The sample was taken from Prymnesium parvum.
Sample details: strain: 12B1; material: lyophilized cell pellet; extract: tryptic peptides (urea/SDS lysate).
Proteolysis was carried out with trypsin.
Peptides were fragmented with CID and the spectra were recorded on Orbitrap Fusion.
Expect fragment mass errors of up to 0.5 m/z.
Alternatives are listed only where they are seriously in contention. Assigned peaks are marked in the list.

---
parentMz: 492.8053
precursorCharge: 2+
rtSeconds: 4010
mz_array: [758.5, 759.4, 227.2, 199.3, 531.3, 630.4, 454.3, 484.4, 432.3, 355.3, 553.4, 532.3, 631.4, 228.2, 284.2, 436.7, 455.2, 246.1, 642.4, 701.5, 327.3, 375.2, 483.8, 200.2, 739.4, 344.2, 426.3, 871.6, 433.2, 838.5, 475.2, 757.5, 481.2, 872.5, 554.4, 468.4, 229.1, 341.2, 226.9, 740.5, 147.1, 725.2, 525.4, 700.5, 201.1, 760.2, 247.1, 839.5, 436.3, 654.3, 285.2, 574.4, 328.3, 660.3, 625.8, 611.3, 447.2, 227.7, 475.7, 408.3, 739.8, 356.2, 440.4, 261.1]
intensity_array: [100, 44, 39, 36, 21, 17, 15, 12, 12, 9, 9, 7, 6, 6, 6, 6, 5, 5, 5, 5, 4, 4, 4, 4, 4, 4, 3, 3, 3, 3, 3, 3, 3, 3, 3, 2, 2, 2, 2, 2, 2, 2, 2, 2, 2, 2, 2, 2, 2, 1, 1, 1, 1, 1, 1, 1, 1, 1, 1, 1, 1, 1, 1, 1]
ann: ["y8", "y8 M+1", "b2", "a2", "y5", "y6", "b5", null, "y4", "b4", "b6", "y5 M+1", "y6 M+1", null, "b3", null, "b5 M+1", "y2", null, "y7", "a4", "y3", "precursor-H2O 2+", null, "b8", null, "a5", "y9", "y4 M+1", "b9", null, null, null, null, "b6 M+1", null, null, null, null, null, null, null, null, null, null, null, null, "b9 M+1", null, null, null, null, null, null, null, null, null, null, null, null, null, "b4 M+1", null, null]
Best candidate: LLGAVVGEVK, 99%
Formula: C45H81N11O13
Precursor error: -5.6 ppm
Bond coverage: 9 of 9
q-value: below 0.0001
Precursor neutral mass: 983.596 Da